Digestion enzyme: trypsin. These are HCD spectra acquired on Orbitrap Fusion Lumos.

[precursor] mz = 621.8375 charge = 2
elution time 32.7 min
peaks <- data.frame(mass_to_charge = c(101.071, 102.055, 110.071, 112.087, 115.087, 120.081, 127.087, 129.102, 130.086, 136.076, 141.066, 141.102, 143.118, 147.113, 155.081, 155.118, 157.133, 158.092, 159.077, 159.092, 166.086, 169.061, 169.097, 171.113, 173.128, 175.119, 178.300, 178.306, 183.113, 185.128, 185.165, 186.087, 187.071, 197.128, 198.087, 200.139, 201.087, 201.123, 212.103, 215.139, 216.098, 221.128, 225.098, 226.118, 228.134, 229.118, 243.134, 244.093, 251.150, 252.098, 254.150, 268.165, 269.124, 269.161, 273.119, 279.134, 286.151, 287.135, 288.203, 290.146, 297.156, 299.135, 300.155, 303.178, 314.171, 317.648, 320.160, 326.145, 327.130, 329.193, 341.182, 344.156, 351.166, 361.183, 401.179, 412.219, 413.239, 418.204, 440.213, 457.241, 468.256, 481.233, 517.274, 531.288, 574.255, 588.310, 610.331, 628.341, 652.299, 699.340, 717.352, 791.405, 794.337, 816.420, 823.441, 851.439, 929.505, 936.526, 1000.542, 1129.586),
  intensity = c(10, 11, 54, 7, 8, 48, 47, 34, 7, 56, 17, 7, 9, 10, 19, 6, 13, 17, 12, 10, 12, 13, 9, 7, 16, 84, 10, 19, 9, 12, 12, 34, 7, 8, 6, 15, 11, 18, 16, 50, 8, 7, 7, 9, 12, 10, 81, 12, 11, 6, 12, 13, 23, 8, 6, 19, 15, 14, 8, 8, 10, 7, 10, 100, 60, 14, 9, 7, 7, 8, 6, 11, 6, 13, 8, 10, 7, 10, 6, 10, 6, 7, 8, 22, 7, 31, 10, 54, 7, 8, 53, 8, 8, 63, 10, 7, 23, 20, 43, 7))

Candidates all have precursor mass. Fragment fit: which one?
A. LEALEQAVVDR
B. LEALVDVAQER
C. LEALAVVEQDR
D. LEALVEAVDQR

D = LEALVEAVDQR.

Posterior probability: 99%
Peak assignments: 303.178 is y2, 175.119 is y1, 243.134 is b2, 816.420 is y7, 314.171 is b3, 717.352 is y6, 215.139 is a2, 1000.542 is y9, 588.310 is y5, 929.505 is y8, 158.092 is y1-NH3, 286.151 is y2-NH3, 102.055 is E immonium, 101.071 is Q immonium, 418.204 is y3, 300.155 is int VEA, 517.274 is y4, 699.340 is y6-H2O, 401.179 is y3-NH3, 413.239 is int EALV, 112.087 is R-NH3 immonium, 1129.586 is y10